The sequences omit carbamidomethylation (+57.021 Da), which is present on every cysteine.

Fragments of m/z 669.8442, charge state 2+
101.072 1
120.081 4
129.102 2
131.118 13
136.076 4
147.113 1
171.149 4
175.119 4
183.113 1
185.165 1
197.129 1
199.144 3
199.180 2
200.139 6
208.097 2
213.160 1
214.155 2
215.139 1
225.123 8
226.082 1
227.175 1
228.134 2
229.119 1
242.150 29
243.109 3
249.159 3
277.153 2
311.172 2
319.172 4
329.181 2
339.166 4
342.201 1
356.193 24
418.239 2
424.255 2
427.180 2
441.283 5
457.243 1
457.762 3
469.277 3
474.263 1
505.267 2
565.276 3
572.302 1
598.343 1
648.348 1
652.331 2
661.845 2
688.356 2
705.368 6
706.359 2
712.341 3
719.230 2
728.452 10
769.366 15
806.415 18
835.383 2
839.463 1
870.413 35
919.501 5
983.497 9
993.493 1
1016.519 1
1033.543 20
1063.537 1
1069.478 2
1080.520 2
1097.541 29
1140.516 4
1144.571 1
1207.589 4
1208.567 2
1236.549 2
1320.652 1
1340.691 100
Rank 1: LQNITGFM(+15.99)VGSR (prob. 99%)
Mods: oxidation on M8; Elemental formula: C57H95N17O18S; Theoretical neutral mass: 1337.6762 Da; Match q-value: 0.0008; Peptide ends: one end was not made by the enzyme
Marked peaks:
- 870.41: y8
- 242.15: b2
- 1097.54: y10
- 356.19: b3
- 1033.54: y10-64
- 806.42: y8-64
- 769.37: y7
- 983.50: y9
- 225.12: b2-17
- 200.14: int NI-28
- 705.37: y7-64
- 919.50: y9-64
- 441.28: a4
- 175.12: y1
- 1207.59: y11-18
- 319.17: y3
- 339.17: b3-17
- 120.08: imm(F)
- 243.11: int QN
- 469.28: b4
- 565.28: y5
- 712.34: y6
- 228.13: int NI
- 418.24: y4
- 1080.52: y10-17
- 214.16: a2
- 311.17: int NIT-18
- 1208.57: y11-17
- 329.18: int NIT
- 197.13: int IT-18
- 648.35: y6-64
- 215.14: int IT
- 457.24: int QNIT
- 101.07: imm(Q)

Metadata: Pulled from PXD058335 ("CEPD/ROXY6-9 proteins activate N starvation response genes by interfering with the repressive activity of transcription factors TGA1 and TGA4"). Sample origin: Arabidopsis thaliana. The peptides come from proteins digested with trypsin. Acquisition was done on Q Exactive HF. Processing: isotope clusters collapsed and converted to charge 1; other peaks left as measured.